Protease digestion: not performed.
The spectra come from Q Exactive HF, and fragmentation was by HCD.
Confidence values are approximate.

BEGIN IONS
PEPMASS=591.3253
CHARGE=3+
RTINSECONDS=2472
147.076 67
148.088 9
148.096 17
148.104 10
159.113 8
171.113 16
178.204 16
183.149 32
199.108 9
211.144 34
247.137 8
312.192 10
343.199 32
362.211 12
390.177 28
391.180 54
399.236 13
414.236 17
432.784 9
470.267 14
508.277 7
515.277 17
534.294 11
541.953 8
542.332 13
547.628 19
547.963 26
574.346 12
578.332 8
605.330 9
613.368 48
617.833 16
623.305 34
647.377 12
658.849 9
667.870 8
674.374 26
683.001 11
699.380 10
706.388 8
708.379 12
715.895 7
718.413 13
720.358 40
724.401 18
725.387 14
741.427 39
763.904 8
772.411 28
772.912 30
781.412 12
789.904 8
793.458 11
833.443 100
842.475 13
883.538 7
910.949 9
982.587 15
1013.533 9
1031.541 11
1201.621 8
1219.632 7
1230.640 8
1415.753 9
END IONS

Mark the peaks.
{"147.076": "y1", "171.113": "PT-CO internal", "183.149": "a2", "199.108": "PT internal", "211.144": "b2", "343.199": "y3", "399.236": "QAKA internal", "414.236": "y4", "470.267": "y9 2+", "508.277": "PPELA internal", "534.294": "b5", "542.332": "y5", "605.330": "PPPELA internal", "613.368": "y6", "623.305": "PPELAD internal", "647.377": "b6", "706.388": "b14-H2O 2+", "718.413": "b7", "724.401": "y7-NH3", "741.427": "y7", "772.411": "y15-H2O 2+", "772.912": "y15-H2O 2+ isotope", "781.412": "y15 2+", "833.443": "b8", "842.475": "y8", "1013.533": "b10-H2O", "1031.541": "b10", "1230.640": "b12"}

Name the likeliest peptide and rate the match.
IPPPELADPTQAKAPVQ
Confidence: secure
Other possibilities: none

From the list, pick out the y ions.
y1, y3, y4, y5, y6, y7, y8, y9 and y15.

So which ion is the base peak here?
The ion at m/z 833.443 is b8, corresponding to the first 8 residues (IPPPELAD), charge 1+.